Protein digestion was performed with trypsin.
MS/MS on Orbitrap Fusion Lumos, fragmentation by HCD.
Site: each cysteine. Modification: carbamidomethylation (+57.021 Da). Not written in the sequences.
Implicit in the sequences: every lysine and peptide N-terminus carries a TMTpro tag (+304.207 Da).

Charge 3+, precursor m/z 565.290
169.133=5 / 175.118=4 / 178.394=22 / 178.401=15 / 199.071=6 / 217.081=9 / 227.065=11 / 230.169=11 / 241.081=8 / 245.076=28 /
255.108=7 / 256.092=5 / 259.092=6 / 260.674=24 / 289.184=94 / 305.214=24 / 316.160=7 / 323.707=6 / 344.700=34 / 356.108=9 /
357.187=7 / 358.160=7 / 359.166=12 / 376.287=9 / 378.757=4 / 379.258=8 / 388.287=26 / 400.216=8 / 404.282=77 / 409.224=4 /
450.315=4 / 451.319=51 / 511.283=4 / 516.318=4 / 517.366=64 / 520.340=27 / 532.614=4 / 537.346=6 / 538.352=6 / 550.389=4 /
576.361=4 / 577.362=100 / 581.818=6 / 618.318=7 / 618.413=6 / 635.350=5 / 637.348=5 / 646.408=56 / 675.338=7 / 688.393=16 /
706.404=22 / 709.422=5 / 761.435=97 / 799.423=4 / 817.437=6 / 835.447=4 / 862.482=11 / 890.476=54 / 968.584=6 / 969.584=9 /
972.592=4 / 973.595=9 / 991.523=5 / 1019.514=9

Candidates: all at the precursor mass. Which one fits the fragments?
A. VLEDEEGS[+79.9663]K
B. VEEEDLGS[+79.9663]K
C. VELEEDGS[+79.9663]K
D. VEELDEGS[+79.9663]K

A fits best. In terms of matched b and y ions, the counts are 9 for A, 5 for B, 6 for C and 6 for D.

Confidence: firm
Assigned peaks:
451.319: y(1)
618.318: y(2)
675.338: y(3)
404.282: b(1)
517.366: b(2)
646.408: b(3)
761.435: b(4)
890.476: b(5)
1019.514: b(6)
520.340: y(2)-H3PO4
260.674: y(2)-H3PO4++
577.362: y(3)-H3PO4
289.184: y(3)-H3PO4++
706.404: y(4)-H3PO4
835.447: y(5)-H3PO4
376.287: a(1)
618.413: a(3)
862.482: a(5)
991.523: a(6)
217.081: int. ED-CO
227.065: int. ED-H2O
241.081: int. EE-H2O
245.076: int. ED
259.092: int. EE
358.160: int. LED
305.214: intact tag